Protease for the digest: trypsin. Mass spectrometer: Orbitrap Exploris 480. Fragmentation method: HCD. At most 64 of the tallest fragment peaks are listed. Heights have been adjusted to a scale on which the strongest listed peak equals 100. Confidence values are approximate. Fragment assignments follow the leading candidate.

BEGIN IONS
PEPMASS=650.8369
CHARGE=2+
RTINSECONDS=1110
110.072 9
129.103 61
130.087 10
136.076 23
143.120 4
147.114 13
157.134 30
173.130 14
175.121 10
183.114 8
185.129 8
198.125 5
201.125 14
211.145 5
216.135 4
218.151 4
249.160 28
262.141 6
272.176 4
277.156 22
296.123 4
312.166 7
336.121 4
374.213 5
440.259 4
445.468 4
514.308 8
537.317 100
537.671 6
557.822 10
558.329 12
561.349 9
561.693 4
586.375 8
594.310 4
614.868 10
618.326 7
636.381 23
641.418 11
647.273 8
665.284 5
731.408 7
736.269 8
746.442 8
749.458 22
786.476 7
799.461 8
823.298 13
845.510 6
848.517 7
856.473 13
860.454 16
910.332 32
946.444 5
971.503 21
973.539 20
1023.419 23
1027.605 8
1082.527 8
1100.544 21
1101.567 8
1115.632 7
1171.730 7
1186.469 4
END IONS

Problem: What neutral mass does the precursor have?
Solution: 1299.659 Da = 2 × (m/z − 1.00728).

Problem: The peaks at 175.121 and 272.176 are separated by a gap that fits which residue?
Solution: Observed difference: 97.055. Matching residue: proline (P). Residue mass: 97.053.

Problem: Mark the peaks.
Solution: 175.12 y1, 272.18 y2, 440.26 y4, 537.32 y5, 636.38 y6, 799.46 y7, 856.47 y8, 971.50 y9, 1100.54 y10, 201.13 b2, 665.28 b6, 1082.53 y10-18, 183.11 b2-18, 647.27 b6-18, 173.13 a2, 336.12 DGY internal, 136.08 imm Y

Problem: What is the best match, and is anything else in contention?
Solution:
1. VTEDGYVPPAPR (secure)

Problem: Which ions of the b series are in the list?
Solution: b2 and b6.

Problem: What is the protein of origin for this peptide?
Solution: Alpha-1,4 glucan phosphorylase (C3Y92_18205, A0A4P6HP61, Solidesulfovibrio carbinolicus), residues 576 to 587.